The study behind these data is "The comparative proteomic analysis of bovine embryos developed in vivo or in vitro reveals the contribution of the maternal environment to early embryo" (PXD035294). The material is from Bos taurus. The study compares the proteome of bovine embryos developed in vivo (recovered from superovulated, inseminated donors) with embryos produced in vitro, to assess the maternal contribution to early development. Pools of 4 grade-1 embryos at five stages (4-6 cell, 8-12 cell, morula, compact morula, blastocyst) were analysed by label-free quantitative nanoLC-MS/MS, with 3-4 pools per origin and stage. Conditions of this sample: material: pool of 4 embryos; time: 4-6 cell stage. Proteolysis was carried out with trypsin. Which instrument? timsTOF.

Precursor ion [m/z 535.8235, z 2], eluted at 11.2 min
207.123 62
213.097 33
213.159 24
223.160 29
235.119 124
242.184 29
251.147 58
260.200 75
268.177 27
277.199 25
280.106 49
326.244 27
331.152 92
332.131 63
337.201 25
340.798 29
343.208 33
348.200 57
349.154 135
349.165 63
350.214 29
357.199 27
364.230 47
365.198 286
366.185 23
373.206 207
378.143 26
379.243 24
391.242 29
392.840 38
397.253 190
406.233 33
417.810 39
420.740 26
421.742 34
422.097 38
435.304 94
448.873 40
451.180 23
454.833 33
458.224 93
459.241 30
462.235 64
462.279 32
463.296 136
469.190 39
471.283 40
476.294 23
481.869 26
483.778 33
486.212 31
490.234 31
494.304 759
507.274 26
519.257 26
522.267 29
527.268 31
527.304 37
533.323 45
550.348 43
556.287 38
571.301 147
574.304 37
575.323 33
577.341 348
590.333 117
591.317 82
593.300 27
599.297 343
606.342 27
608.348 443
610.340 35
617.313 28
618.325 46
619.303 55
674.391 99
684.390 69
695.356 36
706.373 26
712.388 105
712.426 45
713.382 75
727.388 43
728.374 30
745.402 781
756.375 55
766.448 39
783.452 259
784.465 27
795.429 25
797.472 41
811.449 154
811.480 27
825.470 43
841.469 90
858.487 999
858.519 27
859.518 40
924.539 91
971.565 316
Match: VILHNPHLK, 99%
Chemical formula: C50H83N15O11
Theoretical neutral mass: 1069.6396 Da
Error: -6.7 ppm
Cleavages seen: 8 of 8
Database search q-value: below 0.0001
Organism: Bos taurus
Measured neutral mass: 1069.632 Da
Fragment ions: 260.200: y2, 397.253: y3, 494.304: y4, 608.348: y5, 745.402: y6, 373.206: y6^2+, 858.487: y7, 971.565: y8, 213.159: b2, 326.244: b3, 463.296: b4, 577.341: b5, 674.391: b6, 811.449: b7, 406.233: b7^2+, 924.539: b8, 242.184: y2-H2O, 379.243: y3-H2O, 476.294: y4-H2O, 591.317: y5-NH3, 728.374: y6-NH3, 841.469: y7-NH3, 435.304: a4, 783.452: a7, 527.304: p-NH3^2+, 207.123: int PH-CO, 235.119: int PH, 251.147: int LH, 348.200: int PHL, 364.230: int ILH